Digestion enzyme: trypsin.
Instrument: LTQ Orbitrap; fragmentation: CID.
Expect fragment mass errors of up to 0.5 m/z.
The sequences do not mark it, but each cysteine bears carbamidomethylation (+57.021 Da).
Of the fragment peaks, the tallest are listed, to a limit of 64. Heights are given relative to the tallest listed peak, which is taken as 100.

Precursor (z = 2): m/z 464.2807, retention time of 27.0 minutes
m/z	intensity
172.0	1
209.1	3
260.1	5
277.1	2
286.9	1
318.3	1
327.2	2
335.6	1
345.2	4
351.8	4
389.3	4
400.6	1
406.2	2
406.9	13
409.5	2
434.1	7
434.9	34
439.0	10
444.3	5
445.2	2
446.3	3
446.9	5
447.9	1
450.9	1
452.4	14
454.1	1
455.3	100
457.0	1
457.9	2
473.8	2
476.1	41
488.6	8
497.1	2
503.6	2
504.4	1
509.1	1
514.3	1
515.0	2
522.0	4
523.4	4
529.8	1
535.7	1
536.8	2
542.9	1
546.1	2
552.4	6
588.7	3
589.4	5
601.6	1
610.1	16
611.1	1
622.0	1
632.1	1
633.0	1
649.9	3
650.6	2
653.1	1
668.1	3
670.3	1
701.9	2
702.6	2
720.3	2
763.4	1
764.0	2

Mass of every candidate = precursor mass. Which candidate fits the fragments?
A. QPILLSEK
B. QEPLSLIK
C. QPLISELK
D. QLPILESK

C; QPLISELK. How many b and y ions match? 6 for A, 6 for B, 9 for C and 4 for D.

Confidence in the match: secure, 99%
Assigned peaks: {"209.1": "b(2)-17", "260.1": "y(2)", "351.8": "y(6)^2", "389.3": "y(3)", "452.4": "b(4)", "455.3": "precursor-18^2", "476.1": "y(4)", "589.4": "y(5)", "702.6": "y(6)"}